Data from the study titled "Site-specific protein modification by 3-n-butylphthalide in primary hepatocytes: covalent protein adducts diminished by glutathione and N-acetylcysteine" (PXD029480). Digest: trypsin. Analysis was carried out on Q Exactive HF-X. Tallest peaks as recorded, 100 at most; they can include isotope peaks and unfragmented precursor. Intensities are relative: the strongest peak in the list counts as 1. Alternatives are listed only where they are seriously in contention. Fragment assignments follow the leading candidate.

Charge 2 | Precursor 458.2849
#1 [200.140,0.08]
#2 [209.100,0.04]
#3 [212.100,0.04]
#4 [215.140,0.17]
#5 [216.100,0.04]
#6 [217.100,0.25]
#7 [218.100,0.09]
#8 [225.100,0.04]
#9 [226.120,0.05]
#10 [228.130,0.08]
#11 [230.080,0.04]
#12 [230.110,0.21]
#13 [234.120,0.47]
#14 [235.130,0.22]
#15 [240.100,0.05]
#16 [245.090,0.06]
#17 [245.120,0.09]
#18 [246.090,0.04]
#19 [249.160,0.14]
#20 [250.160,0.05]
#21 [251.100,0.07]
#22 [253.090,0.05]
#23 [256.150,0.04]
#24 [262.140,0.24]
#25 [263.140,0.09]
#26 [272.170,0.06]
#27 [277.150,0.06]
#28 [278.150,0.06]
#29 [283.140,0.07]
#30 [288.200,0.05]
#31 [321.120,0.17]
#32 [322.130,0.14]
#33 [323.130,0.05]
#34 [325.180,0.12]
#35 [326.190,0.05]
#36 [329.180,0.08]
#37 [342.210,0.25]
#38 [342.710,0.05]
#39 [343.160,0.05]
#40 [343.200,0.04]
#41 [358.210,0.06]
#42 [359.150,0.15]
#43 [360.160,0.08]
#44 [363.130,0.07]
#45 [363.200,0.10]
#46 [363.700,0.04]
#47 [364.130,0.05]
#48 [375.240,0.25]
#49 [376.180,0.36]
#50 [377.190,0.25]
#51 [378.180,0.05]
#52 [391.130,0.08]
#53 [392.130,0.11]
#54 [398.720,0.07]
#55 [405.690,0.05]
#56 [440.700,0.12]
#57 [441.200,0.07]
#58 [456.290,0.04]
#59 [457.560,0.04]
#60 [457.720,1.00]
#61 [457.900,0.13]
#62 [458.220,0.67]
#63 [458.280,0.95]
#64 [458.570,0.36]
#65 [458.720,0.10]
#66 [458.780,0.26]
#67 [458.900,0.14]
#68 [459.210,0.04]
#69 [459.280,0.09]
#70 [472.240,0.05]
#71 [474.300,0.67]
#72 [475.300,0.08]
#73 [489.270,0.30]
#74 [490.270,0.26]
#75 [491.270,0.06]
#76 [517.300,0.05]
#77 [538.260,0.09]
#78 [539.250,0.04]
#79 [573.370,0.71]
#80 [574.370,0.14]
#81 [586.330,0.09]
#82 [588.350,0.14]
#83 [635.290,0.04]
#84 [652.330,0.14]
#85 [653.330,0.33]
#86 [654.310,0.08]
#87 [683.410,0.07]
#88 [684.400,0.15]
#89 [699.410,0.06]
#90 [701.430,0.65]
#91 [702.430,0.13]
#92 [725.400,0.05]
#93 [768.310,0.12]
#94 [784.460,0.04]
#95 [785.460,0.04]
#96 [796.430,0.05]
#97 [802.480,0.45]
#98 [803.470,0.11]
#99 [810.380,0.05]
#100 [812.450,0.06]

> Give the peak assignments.
573.370 y5 | 474.300 y4 | 701.430 y6 | 802.480 y7 | 342.210 y6-H2O++ | 375.240 y3 | 215.140 b2 | 684.400 y6-NH3 | 574.370 y5 isotope | 702.430 y6 isotope | 245.120 y2-NH3 | 475.300 y4 isotope | 329.180 internal TQV | 683.410 y6-H2O | 358.210 y3-NH3 | 342.710 y6-H2O++ isotope | 784.460 y7-H2O | 456.290 y4-H2O | 785.460 y7-H2O isotope | 343.200 b3

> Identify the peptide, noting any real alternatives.
ITQVVISR (almost certain)

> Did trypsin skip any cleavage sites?
It has none.